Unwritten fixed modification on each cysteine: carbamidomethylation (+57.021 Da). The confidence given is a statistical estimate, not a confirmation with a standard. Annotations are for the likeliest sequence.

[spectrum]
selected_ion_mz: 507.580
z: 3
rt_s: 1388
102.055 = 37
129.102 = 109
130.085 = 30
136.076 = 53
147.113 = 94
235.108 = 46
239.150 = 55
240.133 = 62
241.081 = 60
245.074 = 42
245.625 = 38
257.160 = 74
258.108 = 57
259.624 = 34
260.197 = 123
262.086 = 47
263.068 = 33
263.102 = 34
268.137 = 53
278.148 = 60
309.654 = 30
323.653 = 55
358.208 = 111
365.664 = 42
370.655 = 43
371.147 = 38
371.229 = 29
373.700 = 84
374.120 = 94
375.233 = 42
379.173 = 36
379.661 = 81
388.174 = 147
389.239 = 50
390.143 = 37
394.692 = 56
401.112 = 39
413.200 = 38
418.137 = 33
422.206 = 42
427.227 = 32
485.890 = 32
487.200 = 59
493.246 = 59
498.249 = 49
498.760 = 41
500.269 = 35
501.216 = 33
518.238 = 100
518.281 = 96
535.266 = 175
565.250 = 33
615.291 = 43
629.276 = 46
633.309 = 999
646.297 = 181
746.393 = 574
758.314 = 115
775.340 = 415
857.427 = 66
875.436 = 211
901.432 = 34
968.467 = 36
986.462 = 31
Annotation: y(1) 147.113 | y(2) 260.197 | y(3) 389.239 | y(4) 518.281 | y(5) 633.309 | y(6) 746.393 | y(6)++ 373.700 | y(7) 875.436 | b(2) 257.160 | b(3) 358.208 | b(4) 518.238 | b(4)++ 259.624 | b(5) 646.297 | b(5)++ 323.653 | b(6) 775.340 | b(6)++ 388.174 | y(1)-H2O 129.102 | y(1)-NH3 130.085 | y(3)-H2O 371.229 | y(4)-H2O 500.269 | y(7)-H2O 857.427 | y(8)-NH3 986.462 | y(8)-H2O++ 493.246 | b(2)-H2O 239.150 | b(2)-NH3 240.133 | b(4)-NH3 501.216 | b(5)-NH3 629.276 | b(6)-NH3 758.314 | b(6)-NH3++ 379.661 | internal DE 245.074 | internal QE 258.108 | internal TC 262.086 | internal DEE 374.120 | internal QTC 390.143 | internal CQE 418.137 | internal EIDE 487.200 | immonium E 102.055
First choice: KQTCQEIDEELK (prob. 99%)
Calculated mass: 1519.7188 Da | Share of listed intensity explained: 78% | Bond coverage: 10 of 11 | Residues the ladder does not order: K1-Q2

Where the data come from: The sample: run type: standard. Fragmentation was carried out by HCD. The peptides are synthetic standards.